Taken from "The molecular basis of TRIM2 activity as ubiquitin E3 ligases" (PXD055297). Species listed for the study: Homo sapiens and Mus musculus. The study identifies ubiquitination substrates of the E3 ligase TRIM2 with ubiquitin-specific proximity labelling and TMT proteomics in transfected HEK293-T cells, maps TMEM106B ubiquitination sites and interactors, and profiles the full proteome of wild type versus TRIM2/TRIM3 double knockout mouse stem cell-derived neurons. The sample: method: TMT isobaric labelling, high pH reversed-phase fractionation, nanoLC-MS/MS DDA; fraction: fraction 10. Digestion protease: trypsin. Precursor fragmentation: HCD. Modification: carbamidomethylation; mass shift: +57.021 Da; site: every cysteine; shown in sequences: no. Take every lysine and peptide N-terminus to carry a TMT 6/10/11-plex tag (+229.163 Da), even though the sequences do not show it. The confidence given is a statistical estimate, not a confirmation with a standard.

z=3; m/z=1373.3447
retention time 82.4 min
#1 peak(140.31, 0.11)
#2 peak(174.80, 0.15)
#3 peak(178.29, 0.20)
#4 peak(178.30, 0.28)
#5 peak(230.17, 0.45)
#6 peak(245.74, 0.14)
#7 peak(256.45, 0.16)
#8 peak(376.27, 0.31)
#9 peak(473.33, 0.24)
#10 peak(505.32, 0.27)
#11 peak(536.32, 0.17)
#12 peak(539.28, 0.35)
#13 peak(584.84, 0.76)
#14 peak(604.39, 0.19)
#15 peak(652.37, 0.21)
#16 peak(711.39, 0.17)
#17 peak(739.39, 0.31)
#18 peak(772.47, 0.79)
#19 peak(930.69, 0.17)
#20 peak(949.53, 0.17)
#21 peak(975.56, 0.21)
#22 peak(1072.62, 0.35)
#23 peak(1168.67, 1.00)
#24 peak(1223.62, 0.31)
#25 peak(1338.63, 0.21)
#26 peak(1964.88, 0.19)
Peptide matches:
- GHDLSPLASDILTNTSGSM(ox)DEGDDYLPPTTPAVEK (confidence 90%)
Formula: C171[13C]8H283N41[15N]2O65S; Precursor mass error: +0.8 ppm; Backbone bonds with an ion: 10 of 34; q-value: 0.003; Protein's organism: Mus musculus; Measured neutral mass: 4117.012 Da
Assignments: 376.27 = y1 | 505.32 = y2 | 604.39 = y3 | 772.47 = y5 | 536.32 = y8^2 | 1168.67 = y9 | 584.84 = y9^2 | 539.28 = b3 | 652.37 = b4 | 739.39 = b5 | 949.53 = b7 | 230.17 = cleaved tag